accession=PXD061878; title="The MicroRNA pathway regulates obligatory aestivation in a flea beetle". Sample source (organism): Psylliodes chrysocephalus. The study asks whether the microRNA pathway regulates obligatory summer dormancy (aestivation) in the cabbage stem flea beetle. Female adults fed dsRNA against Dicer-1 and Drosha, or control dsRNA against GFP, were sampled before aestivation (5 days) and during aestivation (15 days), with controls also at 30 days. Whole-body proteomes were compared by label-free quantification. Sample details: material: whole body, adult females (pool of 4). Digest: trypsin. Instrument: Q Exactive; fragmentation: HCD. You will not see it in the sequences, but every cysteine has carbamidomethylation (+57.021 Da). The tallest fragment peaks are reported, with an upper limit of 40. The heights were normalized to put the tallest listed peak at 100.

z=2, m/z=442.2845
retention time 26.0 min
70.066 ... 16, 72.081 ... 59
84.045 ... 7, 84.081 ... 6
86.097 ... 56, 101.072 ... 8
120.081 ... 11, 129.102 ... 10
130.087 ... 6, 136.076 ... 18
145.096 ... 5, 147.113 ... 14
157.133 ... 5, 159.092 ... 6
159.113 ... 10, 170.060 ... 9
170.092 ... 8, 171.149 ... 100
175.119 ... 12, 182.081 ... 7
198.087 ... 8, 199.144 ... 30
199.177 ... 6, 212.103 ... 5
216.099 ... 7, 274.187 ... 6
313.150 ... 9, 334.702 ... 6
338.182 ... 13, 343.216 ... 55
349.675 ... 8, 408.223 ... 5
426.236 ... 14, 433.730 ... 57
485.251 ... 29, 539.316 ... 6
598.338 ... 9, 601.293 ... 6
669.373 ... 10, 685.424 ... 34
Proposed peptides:
1. VVPNTLIK 70%
Precursor neutral mass: 882.554 Da
Peak assignments:
70.066 ... 16 Imm-P, 72.081 ... 59 Imm-V
84.045 ... 7 unknown, 84.081 ... 6 Imm-K-NH3
86.097 ... 56 Imm-L/I, 101.072 ... 8 unknown
120.081 ... 11 unknown, 129.102 ... 10 y1-H2O
130.087 ... 6 y1-NH3, 136.076 ... 18 unknown
145.096 ... 5 unknown, 147.113 ... 14 y1
157.133 ... 5 unknown, 159.092 ... 6 unknown
159.113 ... 10 unknown, 170.060 ... 9 unknown
170.092 ... 8 unknown, 171.149 ... 100 a2
175.119 ... 12 unknown, 182.081 ... 7 unknown
198.087 ... 8 internal NT-H2O, 199.144 ... 30 b2
199.177 ... 6 unknown, 212.103 ... 5 internal PN
216.099 ... 7 internal NT, 274.187 ... 6 unknown
313.150 ... 9 internal PNT, 334.702 ... 6 y6-NH3^2+
338.182 ... 13 unknown, 343.216 ... 55 y6^2+
349.675 ... 8 unknown, 408.223 ... 5 unknown
426.236 ... 14 internal PNTL, 433.730 ... 57 unknown
485.251 ... 29 unknown, 539.316 ... 6 internal PNTLI
598.338 ... 9 unknown, 601.293 ... 6 unknown
669.373 ... 10 unknown, 685.424 ... 34 y6